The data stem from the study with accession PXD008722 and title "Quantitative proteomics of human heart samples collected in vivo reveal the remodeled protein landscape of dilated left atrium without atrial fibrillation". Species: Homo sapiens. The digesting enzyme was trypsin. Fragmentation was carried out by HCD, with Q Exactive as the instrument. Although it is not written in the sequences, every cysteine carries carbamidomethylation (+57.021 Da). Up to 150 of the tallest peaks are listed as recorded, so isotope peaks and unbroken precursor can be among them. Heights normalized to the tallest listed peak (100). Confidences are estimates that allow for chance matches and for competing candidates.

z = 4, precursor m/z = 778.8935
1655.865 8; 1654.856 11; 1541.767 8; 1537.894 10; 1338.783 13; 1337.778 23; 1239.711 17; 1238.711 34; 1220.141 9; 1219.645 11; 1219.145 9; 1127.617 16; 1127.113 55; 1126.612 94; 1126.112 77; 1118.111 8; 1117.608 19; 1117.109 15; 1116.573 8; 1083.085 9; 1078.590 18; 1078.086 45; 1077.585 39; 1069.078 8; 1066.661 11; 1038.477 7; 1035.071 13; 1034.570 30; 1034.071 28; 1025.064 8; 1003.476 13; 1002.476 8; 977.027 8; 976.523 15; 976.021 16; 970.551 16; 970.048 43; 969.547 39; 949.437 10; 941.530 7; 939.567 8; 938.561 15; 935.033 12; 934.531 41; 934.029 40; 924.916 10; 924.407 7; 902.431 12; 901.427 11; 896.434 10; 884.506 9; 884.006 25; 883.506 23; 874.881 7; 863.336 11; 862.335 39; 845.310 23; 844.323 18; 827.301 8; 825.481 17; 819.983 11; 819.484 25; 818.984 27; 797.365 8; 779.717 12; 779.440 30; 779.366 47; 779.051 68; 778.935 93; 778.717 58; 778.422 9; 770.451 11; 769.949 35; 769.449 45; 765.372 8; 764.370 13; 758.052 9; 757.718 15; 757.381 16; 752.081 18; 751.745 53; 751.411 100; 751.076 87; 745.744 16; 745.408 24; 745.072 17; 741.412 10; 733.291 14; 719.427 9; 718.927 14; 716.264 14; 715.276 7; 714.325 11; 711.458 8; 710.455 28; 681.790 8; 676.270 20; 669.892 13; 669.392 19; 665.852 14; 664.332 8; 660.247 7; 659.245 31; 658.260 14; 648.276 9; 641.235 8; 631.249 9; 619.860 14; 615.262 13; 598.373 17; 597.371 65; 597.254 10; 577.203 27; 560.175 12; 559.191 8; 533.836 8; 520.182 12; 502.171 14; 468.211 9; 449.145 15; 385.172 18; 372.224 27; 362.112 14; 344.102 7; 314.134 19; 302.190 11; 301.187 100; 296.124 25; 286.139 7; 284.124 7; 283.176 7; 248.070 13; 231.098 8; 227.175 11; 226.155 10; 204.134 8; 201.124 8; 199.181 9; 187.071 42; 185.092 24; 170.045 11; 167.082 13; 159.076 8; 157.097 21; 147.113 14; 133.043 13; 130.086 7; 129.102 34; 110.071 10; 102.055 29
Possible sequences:
1. CSNSAGVGEPSEATEVTVVGDKLDIPKAPGK	99%
Modifications: only the fixed ones; Formula: C131H218N36O49S; Precursor mass error: +1.8 ppm; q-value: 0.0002; Source protein: Myomesin-1 (MYOM1, P52179); Protein positions: 714-744; Protein's organism: Homo sapiens; Measured neutral mass: 3111.545 Da
Marked peaks: imm. E (102.055); y1-H2O (129.102); y1-NH3 (130.086); a1 (133.043); y1 (147.113); internal-GV (157.097); internal-SA (159.076); internal-PS-H2O (167.082); internal-PS (185.092); internal-GE (187.071); internal-VT (201.124); y2 (204.134); internal-PK (226.155); internal-TE (231.098); b2 (248.070); y3-H2O (283.176); internal-GEP (284.124); internal-VGE (286.139); internal-EPS-H2O (296.124); y3 (301.187); y3 M+1 (302.190); internal-EPS (314.134); b3-H2O (344.102); b3 (362.112); y4 (372.224); internal-PSEA (385.172); b4 (449.145); b5-H2O (502.171); b5 (520.182); y10++ (533.836); b6-H2O (559.191); b6-NH3 (560.175); b6 (577.203); y6 (597.371); y6 M+1 (598.373); internal-PSEATE (615.262); y12++ (619.860); a7 (648.276); b7-H2O (658.260); b7-NH3 (659.245); b7-NH3 M+1 (660.247); y13++ (669.392); y13++ M+1 (669.892); b7 (676.270); y7 (710.455); y7 M+1 (711.458); b8-H2O (715.276); b8-NH3 (716.264); y14++ (718.927); y14++ M+1 (719.427); b8 (733.291); y22+++ (751.076); y22+++ M+1 (751.411); y22+++ M+2 (751.745); y22+++ M+3 (752.081); y15++ (769.449); y15++ M+1 (769.949); y15++ M+2 (770.451); y16++ (818.984); y16++ M+1 (819.484); y16++ M+2 (819.983); y8 (825.481); b9-H2O (844.323); b9-NH3 (845.310); b9 (862.335); b9 M+1 (863.336); y17++ (883.506); y17++ M+1 (884.006); y17++ M+2 (884.506); y18++ (934.029); y18++ M+1 (934.531); y18++ M+2 (935.033); y9 (938.561); y9 M+1 (939.567); y19++ (969.547); y19++ M+1 (970.048); y19++ M+2 (970.551); y20-H2O++ (1025.064); y20++ (1034.071); y20++ M+1 (1034.570); y20++ M+2 (1035.071); y10 (1066.661); y21++ (1077.585); y21++ M+1 (1078.086); y21++ M+2 (1078.590); y22-H2O++ (1117.109); y22-H2O++ M+1 (1117.608); y22-H2O++ M+2 (1118.111); y22++ (1126.112); y22++ M+1 (1126.612); y22++ M+2 (1127.113); y22++ M+3 (1127.617); y24++ (1219.145); y24++ M+1 (1219.645); y24++ M+2 (1220.141); y12 (1238.711); y12 M+1 (1239.711); y13 (1337.778); y13 M+1 (1338.783); y15 (1537.894)